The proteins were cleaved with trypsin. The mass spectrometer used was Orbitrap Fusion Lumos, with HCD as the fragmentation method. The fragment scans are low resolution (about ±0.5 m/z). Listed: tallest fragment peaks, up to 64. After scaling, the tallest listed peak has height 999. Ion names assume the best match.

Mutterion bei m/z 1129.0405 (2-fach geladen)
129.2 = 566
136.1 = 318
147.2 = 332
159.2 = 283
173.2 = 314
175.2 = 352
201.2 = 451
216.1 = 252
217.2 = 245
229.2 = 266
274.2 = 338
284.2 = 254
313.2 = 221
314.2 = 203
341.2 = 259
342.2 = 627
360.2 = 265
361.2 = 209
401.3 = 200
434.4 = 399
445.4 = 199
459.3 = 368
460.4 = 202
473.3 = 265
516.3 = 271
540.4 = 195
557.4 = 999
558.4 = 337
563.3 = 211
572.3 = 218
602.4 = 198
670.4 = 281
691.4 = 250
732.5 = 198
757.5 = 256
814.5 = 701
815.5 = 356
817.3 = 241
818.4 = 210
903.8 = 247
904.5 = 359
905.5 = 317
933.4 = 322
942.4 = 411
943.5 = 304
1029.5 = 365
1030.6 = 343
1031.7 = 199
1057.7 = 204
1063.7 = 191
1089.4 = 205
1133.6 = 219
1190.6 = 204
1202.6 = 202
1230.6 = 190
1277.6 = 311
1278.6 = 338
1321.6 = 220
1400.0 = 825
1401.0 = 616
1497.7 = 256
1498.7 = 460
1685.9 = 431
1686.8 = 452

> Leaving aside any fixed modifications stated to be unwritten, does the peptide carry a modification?
No, nothing to report.

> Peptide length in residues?
A total of 20 residues.

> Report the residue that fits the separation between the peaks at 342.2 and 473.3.
gap=131.1; residue=methionine (M); residue mass=131.0

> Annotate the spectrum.
147.2	y1
434.4	y4
563.3	y5
691.4	y6
933.4	y8
1190.6	y10
1277.6	y11
1497.7	y13
1685.9	y15
229.2	b2
342.2	b3
473.3	b4
572.3	b5
817.3	b8
129.2	y1-H2O
216.1	y2-H2O
1063.7	y19-H2O++
201.2	a2
445.4	a4
732.5	a7
136.1	Imm-Y
1686.8	y15 13C

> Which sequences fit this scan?
IDIMVGMGYSQEEIQESLSK
How sure: near certain, 99%
Not ruled out: -

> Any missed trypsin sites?
None present.